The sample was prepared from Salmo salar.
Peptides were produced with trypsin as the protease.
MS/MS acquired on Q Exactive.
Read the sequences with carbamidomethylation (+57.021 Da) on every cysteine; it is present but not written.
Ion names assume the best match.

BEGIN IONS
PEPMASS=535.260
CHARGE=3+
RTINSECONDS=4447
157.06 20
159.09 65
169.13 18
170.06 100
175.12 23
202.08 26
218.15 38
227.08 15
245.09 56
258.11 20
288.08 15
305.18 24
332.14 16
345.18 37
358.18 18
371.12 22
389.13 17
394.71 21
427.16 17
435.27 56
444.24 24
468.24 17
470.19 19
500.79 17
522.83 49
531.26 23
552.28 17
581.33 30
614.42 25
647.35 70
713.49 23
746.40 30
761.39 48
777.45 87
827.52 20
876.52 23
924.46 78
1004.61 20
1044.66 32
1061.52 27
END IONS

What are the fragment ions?
175.12: y1 +R
435.27: y3 +FI
647.35: y5 +PD
761.39: y6 +N
924.46: y7 +Y
1061.52: y8 +H
531.26: y8++
258.11: int. GEA
159.09: imm W

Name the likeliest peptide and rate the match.
WGEAVHYNPDFIR
Estimated confidence: 99%

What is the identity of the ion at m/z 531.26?
m/z 531.26 corresponds to y8++, i.e. the last 8 residues (HYNPDFIR), charge 2+.

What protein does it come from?
Complement component C8 beta chain (c8b, A0A1S3R506), residues 1103 to 1115.

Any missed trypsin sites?
No, none.